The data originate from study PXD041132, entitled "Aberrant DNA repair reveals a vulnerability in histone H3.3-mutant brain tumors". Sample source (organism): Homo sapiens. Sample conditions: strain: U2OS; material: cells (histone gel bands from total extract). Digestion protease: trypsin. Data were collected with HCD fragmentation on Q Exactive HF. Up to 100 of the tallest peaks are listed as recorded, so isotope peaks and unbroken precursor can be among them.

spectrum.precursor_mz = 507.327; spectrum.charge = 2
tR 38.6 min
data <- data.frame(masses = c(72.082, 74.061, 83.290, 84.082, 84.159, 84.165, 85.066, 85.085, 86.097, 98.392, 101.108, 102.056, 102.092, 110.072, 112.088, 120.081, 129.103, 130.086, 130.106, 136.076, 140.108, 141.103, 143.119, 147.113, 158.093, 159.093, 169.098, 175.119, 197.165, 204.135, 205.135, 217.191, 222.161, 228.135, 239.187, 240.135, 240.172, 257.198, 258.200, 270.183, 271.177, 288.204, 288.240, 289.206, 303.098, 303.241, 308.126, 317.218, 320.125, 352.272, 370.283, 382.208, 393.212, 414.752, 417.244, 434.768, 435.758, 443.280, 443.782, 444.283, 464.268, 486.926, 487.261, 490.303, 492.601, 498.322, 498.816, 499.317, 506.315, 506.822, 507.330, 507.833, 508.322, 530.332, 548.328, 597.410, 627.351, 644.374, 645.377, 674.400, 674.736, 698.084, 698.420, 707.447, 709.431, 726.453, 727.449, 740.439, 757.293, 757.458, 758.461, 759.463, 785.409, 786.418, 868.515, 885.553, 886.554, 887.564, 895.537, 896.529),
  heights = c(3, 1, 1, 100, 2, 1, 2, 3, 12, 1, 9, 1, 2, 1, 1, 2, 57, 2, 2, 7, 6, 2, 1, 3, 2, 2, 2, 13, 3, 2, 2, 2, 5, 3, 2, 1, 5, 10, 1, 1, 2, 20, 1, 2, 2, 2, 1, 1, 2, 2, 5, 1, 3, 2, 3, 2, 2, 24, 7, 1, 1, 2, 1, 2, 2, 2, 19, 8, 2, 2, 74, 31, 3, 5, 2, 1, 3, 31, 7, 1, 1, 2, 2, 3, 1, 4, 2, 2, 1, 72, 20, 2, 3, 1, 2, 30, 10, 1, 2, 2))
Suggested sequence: KKINLELR
Confidence: very high, 99%
Competing matches: none
PTMs: none
Molecular formula: C45H84N14O12
Theoretical neutral mass: 1012.6393 Da
Explained intensity: 76%
Bonds covered: 7 of 7
Order not shown by the fragments: none
Peaks accounted for: 84.082 (immonium K-NH3), 86.097 (immonium L/I), 101.108 (a1), 102.056 (immonium E), 112.088 (immonium R-NH3), 158.093 (y1-NH3), 175.119 (y1), 228.135 (internal IN), 239.187 (b2-H2O), 240.172 (b2-NH3), 257.198 (b2), 258.200 (b2+i), 271.177 (y2-NH3), 288.204 (y2), 289.206 (y2+i), 352.272 (b3-H2O), 370.283 (b3), 417.244 (y3), 434.768 (y7-NH3^2), 443.280 (y7^2), 443.782 (y7^2+i), 444.283 (y7^2+2i), 498.322 (precursor-H2O^2), 498.816 (precursor-NH3^2), 499.317 (precursor-NH3^2+i), 507.330 (precursor^2), 507.833 (precursor^2+i), 530.332 (y4), 597.410 (b5), 627.351 (y5-NH3), 644.374 (y5), 645.377 (y5+i), 709.431 (b6-NH3), 726.453 (b6), 757.458 (y6), 758.461 (y6+i), 759.463 (y6+2i), 885.553 (y7), 886.554 (y7+i), 887.564 (y7+2i)